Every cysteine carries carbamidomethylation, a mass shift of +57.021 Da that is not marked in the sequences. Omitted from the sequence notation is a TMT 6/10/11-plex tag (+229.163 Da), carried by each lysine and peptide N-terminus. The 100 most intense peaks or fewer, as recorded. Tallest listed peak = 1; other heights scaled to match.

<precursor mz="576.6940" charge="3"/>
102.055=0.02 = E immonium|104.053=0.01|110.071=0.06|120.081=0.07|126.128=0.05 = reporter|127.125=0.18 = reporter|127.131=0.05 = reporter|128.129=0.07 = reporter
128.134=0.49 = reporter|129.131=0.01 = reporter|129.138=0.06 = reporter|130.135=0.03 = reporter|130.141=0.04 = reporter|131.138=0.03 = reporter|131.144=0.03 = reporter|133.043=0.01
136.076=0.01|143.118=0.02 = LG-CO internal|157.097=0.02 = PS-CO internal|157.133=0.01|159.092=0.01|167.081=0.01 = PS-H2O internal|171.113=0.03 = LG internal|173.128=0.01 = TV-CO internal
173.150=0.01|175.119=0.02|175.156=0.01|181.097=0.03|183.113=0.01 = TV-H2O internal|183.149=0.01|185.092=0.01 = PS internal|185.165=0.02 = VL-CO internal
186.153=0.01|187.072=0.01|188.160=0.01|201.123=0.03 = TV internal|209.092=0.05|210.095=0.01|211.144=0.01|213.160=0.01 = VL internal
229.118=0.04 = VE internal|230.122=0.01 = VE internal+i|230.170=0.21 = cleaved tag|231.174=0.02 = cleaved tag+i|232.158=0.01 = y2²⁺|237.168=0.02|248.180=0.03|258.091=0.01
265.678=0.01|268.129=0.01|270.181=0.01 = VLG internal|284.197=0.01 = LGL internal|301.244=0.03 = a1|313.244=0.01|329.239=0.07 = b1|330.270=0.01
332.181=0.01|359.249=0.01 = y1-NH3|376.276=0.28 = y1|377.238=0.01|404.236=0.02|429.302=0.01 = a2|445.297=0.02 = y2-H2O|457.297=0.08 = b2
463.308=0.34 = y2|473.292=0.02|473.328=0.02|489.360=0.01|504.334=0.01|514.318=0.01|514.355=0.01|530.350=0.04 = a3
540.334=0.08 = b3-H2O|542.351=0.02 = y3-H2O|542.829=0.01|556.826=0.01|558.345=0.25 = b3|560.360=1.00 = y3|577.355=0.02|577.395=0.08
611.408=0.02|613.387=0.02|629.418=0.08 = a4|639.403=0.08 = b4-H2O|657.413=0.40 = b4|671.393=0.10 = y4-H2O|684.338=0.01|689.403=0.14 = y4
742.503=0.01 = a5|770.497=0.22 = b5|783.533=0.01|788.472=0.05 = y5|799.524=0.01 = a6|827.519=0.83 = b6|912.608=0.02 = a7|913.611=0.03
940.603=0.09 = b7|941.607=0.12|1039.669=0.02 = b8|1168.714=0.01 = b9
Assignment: VQTVLGLVEPSK
Confidence: almost certain, 99%
Modified residues: only the fixed ones; Monoisotopic mass: 1727.0599 Da; Mass error: +0.2 ppm; Matched intensity: 87%; Backbone bonds with an ion: 11 of 11; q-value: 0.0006; Protein: N-acetyltaurine hydrolase (PTER, Q96BW5); Organism: Homo sapiens; Precursor neutral mass: 1727.060 Da; Order taken from the database: none

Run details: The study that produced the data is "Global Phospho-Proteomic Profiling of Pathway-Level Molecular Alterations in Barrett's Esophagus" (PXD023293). Species sampled: Homo sapiens. The sample: material: esophageal biopsy; multiplexed: Barrett's esophagus, paired adjacent normal and non-Barrett's control biopsies. Proteins were subjected to digestion with trypsin. Instrument used: Q Exactive HF-X. Multiply charged fragments may be listed at their singly charged m/z, since the data were charge-deconvoluted.